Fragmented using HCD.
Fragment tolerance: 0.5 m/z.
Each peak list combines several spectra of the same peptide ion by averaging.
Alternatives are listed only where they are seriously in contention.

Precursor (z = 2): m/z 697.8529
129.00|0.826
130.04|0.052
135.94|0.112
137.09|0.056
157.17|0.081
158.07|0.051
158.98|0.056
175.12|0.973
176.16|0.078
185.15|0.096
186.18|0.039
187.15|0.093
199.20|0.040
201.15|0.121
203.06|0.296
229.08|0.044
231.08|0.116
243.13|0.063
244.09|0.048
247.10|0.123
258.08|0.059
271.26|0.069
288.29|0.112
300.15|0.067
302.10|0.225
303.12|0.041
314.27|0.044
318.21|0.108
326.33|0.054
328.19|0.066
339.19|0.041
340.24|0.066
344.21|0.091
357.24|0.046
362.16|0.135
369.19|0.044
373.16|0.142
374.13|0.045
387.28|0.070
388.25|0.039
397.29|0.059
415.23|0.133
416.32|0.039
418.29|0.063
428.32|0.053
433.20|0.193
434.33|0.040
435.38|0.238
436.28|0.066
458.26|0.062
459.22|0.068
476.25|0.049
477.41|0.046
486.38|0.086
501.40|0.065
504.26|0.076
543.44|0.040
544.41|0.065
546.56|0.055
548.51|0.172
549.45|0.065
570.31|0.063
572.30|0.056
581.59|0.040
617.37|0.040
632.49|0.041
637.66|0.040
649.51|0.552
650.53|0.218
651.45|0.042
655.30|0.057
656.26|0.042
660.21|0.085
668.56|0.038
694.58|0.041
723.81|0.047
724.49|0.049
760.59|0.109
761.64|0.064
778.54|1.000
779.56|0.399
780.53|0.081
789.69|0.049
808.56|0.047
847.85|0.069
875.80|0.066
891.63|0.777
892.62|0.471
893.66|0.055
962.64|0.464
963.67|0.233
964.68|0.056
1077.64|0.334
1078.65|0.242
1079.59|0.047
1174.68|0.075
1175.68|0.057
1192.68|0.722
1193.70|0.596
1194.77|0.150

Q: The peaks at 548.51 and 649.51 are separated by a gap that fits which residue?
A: Difference 101.00, in line with threonine (T) (residue mass 101.05).

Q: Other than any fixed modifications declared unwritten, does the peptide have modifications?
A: No reportable modification.

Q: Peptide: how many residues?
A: A total of 12 residues.

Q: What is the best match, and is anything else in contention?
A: AMDDALETLFLR
Match confidence: confident, 99%

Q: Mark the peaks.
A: y1-H2O 157.17, a2 or y1 175.12, b2-H2O 185.15, b2 203.06, y2-NH3 271.26, y2 288.29, b3-H2O 300.15, b3 318.21, b4-H2O 415.23, b4-H2O+i 416.32, y3-NH3 418.29, b4 433.20, b4+i 434.33, y3 435.38, y3+i 436.28, a5 476.25, b5-H2O 486.38, b5 504.26, y4 548.51, y4+i 549.45, b6 617.37, y5-NH3 632.49, y5 649.51, y5+i 650.53, y6-H2O 760.59, y6-H2O+i 761.64, y6 778.54, y6+i 779.56, y7 891.63, y7+i 892.62, y8 962.64, y8+i 963.67, y9 1077.64, y9+i 1078.65, y10-H2O 1174.68, y10 1192.68, y10+i 1193.70

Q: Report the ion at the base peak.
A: At m/z 778.54: y6, corresponding to the last 6 residues (ETLFLR), charge 1+.

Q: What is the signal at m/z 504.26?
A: The ion observed at m/z 504.26 is b5. It represents the first 5 residues (AMDDA), charge 1+.

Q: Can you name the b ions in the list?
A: b2, b3, b4, b5 and b6.

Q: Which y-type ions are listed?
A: y2, y3, y4, y5, y6, y7, y8, y9 and y10.